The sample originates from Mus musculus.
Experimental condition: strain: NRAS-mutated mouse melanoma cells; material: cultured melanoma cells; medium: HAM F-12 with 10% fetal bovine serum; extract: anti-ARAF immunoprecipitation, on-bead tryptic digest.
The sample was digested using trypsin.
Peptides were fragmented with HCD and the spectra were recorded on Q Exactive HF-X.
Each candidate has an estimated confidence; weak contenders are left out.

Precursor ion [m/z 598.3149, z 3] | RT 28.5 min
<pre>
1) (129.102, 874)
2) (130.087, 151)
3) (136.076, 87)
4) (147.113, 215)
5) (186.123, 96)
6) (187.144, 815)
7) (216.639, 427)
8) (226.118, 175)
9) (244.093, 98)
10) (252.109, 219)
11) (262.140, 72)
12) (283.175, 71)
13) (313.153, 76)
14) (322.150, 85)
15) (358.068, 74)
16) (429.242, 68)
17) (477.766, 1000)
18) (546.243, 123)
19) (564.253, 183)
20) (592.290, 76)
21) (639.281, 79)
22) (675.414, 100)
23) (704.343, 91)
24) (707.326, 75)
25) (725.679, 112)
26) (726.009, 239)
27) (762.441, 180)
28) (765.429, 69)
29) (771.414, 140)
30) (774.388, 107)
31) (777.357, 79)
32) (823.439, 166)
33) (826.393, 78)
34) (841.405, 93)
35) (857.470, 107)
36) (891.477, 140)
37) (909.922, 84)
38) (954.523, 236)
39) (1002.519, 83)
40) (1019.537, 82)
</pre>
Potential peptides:
* HNPQSPLQESSATLKR (prob. 90%)
Mods: none | Elemental formula: C75H125N25O26 | Backbone bonds with an ion: 6 of 15 | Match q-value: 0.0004 | From protein: Protein deacetylase HDAC6 (Hdac6, Q9Z2V5) | Protein positions: 17-32 | Order taken from the database: H1-N2, P3-S5, P6-L7, S11-R16
Explained peaks:
- 252.109: b2
- 564.253: b5
- 762.441: y7
- 771.414: y14²⁺
- 891.477: y8
- 546.243: b5-H2O
- 774.388: b7
- 675.414: y6
- 322.150: b6-H2O²⁺
- 1002.519: y9-NH3
- 1019.537: y9